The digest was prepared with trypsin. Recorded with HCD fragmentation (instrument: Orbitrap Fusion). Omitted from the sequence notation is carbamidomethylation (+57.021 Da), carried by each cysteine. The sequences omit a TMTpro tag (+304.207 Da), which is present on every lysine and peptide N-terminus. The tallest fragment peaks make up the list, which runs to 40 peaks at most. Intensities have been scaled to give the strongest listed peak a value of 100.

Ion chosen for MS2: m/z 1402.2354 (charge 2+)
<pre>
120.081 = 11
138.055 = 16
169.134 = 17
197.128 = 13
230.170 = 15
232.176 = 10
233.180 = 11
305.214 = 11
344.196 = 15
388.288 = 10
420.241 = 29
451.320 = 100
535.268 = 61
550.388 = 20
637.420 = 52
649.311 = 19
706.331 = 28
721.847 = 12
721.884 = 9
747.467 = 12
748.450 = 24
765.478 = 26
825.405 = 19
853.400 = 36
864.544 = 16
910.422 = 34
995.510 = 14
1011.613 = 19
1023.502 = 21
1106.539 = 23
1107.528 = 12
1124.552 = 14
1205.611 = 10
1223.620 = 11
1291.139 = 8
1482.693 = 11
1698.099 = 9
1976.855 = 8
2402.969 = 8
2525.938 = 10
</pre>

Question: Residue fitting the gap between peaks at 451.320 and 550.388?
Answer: The spacing of 99.068 matches valine (V), whose residue mass is 99.068.

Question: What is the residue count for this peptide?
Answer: 21 amino acid residues.

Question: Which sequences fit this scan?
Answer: DDNGFGLTVSGDNPVFVQSVK [secure]

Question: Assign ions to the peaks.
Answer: 120.081: F immonium; 169.134: int. PV-CO; 197.128: int. PV; 305.214: tag ion; 344.196: int. PVF; 420.241: b1; 451.320: y1; 535.268: b2; 550.388: y2; 637.420: y3; 649.311: b3; 706.331: b4; 747.467: y4-H2O; 748.450: y4-NH3; 765.478: y4; 825.405: a5; 853.400: b5; 864.544: y5; 910.422: b6; 995.510: a7; 1011.613: y6; 1023.502: b7; 1106.539: b8-H2O; 1107.528: b8-NH3; 1124.552: b8; 1205.611: b9-H2O; 1223.620: b9; 1482.693: b12

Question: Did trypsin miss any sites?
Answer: There are none.